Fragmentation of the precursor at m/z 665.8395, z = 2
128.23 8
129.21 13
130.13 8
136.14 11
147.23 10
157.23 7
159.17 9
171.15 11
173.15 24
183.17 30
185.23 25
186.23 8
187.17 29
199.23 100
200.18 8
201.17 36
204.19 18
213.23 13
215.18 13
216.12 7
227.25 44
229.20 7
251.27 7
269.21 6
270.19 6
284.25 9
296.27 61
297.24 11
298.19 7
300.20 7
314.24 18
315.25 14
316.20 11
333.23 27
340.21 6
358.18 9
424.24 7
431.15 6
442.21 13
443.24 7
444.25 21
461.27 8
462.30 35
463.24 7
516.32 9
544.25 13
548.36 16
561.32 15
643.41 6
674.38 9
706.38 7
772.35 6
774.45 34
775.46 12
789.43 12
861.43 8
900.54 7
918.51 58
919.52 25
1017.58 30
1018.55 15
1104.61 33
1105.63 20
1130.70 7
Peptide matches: {"ILGEEDLVEEGK": "secure"}
Modifications: none; Calculated monoisotopic mass: 1329.6664 Da; Mass error: -1.4 ppm; Explained intensity: 46%; Bond coverage: 10 of 11; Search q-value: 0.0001; Residues the ladder does not order: none
Ion assignments: y1-H2O+ = 129.21, y1+ = 147.23, y2-NH3+ = 187.17, a2+ = 199.23, y2+ = 204.19, b2+ = 227.25, b3+ = 284.25, y3+ = 333.23, y4-H2O+ = 444.25, y4+ = 462.30, y4+ M+1 = 463.24, y5+ = 561.32, y6+ = 674.38, y7-NH3+ = 772.35, y7+ = 789.43, y8-H2O+ = 900.54, y8+ = 918.51, y8+ M+1 = 919.52, y10+ = 1104.61, y10+ M+1 = 1105.63

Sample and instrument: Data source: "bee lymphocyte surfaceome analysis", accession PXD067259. The sample was sourced from Apis mellifera. Hemolymph hemocytes pelleted, washed with EDTA-DPBS or EDTA-ABC, cell-surface shaving with trypsin 1 h at 37°C, supernatant further digested 16 h, Omix tip cleanup; nano LC (uPAC column) on Orbitrap Exploris 240, 60 min DDA shotgun. Conditions of this sample: material: hemocytes; extract: cell-surface tryptic shaving peptides. Enzyme used for proteolysis: trypsin. Fragmentation by HCD; spectra measured on Orbitrap Exploris 240. Fragment masses are of low resolution, good to about 0.5 m/z.